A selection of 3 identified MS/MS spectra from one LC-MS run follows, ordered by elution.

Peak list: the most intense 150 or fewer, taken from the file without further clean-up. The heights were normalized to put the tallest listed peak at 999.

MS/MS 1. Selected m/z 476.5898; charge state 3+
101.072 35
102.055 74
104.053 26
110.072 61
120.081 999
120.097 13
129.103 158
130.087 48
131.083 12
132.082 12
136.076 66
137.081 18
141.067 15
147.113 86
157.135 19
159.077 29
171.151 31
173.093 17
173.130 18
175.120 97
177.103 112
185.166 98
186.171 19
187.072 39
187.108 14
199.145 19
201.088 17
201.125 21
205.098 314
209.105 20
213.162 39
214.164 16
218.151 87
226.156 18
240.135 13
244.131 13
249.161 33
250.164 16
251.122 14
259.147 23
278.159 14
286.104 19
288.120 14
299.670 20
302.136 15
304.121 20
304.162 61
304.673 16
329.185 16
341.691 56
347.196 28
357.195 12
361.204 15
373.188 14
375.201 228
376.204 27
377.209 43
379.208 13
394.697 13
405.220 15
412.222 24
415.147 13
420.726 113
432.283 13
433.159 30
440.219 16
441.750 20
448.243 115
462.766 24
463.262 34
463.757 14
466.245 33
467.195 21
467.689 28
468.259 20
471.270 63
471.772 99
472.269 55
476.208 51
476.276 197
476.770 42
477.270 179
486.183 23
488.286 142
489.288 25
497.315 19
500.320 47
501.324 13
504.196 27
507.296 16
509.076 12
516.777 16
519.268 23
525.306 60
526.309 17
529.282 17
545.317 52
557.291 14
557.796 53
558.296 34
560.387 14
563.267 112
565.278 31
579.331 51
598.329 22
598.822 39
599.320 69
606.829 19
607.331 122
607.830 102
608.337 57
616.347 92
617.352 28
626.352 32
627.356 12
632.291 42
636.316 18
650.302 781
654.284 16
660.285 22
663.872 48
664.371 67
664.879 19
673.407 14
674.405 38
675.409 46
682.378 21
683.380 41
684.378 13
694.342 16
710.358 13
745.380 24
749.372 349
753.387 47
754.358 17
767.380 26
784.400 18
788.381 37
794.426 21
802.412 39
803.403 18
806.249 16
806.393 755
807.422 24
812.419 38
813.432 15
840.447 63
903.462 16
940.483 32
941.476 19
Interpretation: KEGPITGEQIAER - fairly confident, 90%
Mods: none
Calculated monoisotopic mass: 1426.7416 Da
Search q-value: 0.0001
Measured neutral mass: 1426.748 Da
Fragment assignments: 375.201 (y3); 488.286 (y4); 175.120 (y1); 616.347 (y5); 102.055 (imm. E); 599.320 (y5-17); 304.162 (y2); 525.306 (b5); 683.380 (b7); 802.412 (y7); 812.419 (b8); 101.072 (imm. Q); 940.483 (b9); 626.352 (b6); 617.352 (y5 iso1); 376.204 (y3 iso1); 489.288 (y4 iso1); 412.222 (b4); 745.380 (y6); 598.329 (y5-18); 299.670 (y5-18(2+)); 497.315 (a5); 784.400 (y7-18); 526.309 (b5 iso1); 903.462 (y8); 507.296 (b5-18); 304.673 (b6-18(2+)); 684.378 (b7 iso1); 240.135 (b2-18); 627.356 (b6 iso1); 357.195 (y3-18)

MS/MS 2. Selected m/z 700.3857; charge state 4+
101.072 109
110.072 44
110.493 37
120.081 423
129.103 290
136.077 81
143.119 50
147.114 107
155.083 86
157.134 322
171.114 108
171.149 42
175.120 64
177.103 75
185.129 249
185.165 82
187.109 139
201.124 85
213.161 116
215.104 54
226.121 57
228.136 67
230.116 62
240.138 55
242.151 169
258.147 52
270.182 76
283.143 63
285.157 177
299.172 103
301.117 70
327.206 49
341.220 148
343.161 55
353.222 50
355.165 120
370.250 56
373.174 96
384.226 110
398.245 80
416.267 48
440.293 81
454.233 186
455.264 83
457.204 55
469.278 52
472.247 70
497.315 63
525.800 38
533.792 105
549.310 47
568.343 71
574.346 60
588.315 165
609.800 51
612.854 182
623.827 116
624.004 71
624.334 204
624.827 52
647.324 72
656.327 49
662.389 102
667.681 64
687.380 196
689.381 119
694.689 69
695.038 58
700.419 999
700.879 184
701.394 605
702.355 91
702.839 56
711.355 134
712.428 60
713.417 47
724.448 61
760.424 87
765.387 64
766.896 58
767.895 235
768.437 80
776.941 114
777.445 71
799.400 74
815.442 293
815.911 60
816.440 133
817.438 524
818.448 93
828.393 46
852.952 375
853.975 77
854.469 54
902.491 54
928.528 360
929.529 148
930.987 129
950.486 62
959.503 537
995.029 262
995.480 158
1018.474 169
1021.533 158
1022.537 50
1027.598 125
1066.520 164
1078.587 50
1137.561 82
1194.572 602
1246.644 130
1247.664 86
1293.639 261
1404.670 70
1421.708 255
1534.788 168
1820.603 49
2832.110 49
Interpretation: KKNLDLLVANDVTQPGAGFGADTNIVK - fairly confident, 90%
Mods: none
Calculated monoisotopic mass: 2797.4974 Da
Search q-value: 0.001
Measured neutral mass: 2797.514 Da
Fragment assignments: 817.438 (y8); 120.081 (imm. F); 129.103 (b2(2+)); 612.854 (b11(2+)); 285.157 (int(VAN)); 1021.533 (y10); 1246.644 (y13); 689.381 (y6); 623.827 (y13(2+)); 776.941 (b14(2+)); 101.072 (imm. Q); 147.114 (y1); 662.389 (b12(2+)); 818.448 (y8 iso1); 760.424 (y7); 768.437 (b14-17(2+)); 853.975 (b16(2+)); 777.445 (b14(2+) iso1); 301.117 (int(AND)); 283.143 (int(QPG)); 712.428 (b6); 226.121 (int(PGA)); 343.161 (int(NLD)); 854.469 (b16(2+) iso1); 1022.537 (y10 iso1); 327.206 (int(NIV))
Probably co-isolated: LAGGVAVIQVGAATETEMKEK, charge 3, m/z 701.38; its peaks: 185.129 (b2); 242.151 (b3); 299.172 (b4); 469.278 (b6); 568.343 (b7); 765.387 (y6); 995.480 (y8); 1194.572 (y11); 1293.639 (y12); 1534.788 (y14)

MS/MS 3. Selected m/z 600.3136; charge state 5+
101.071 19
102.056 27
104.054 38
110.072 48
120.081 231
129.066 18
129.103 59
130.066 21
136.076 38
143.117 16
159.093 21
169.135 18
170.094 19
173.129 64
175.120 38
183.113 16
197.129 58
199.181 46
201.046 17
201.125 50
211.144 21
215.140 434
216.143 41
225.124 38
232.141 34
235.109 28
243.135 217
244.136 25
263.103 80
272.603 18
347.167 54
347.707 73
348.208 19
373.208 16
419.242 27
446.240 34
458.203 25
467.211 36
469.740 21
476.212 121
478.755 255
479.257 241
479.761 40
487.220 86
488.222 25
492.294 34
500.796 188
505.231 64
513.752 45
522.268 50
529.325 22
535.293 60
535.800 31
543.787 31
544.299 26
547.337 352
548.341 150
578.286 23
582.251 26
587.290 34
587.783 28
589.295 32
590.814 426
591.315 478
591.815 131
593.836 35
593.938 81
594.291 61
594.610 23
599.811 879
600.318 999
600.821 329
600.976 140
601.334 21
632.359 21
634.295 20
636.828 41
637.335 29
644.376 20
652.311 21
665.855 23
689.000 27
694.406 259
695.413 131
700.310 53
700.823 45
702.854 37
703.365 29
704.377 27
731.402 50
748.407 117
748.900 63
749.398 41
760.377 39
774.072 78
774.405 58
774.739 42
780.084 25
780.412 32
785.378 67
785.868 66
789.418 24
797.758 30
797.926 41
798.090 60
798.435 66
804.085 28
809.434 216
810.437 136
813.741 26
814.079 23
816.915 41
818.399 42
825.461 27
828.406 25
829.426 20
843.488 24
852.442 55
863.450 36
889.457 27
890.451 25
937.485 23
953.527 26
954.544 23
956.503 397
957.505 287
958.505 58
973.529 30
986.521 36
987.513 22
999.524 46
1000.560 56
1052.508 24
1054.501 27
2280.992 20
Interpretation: KGYPISGLDRVPPDVMVFHAGTALEDGR - confident, 99%
Mods: none
Calculated monoisotopic mass: 2996.5178 Da
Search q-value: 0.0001
Measured neutral mass: 2996.532 Da
Fragment assignments: 120.081 (imm. F); 476.212 (y4); 748.407 (b14(2+)); 798.435 (b15(2+) iso1); 505.231 (y10-17(2+)); 535.293 (b10-18(2+)); 347.167 (y3); 110.072 (imm. H); 513.752 (y10(2+)); 818.399 (y8); 636.828 (y12(2+)); 797.926 (b15(2+)); 136.076 (imm. Y); 175.120 (y1); 104.054 (imm. M); 863.450 (b16(2+)); 986.521 (b18(2+)); 593.836 (b11(2+)); 232.141 (y2); 446.240 (b4); 587.290 (y11(2+)); 589.295 (y5); 780.412 (b22(3+) iso1); 637.335 (y12(2+) iso1); 102.056 (imm. E); 544.299 (b10(2+)); 813.741 (y23(3+)); 458.203 (y4-18); 780.084 (b22(3+)); 789.418 (b15-17(2+)); 578.286 (y11-18(2+)); 814.079 (y23(3+) iso1)

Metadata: Sample from Desulfofundulus sp. TPOSR. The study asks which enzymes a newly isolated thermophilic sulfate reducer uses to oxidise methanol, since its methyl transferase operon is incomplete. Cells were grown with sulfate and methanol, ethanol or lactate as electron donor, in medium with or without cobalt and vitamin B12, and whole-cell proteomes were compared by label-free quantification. Sample details: strain: TPOSR (DSM 110707); genome: GCF_011393055.1; material: cells; treatment: lactate (20 mM) as electron donor; time: mid-exponential phase. The proteins underwent trypsin digestion. MS/MS on Orbitrap Exploris 480, fragmentation by HCD.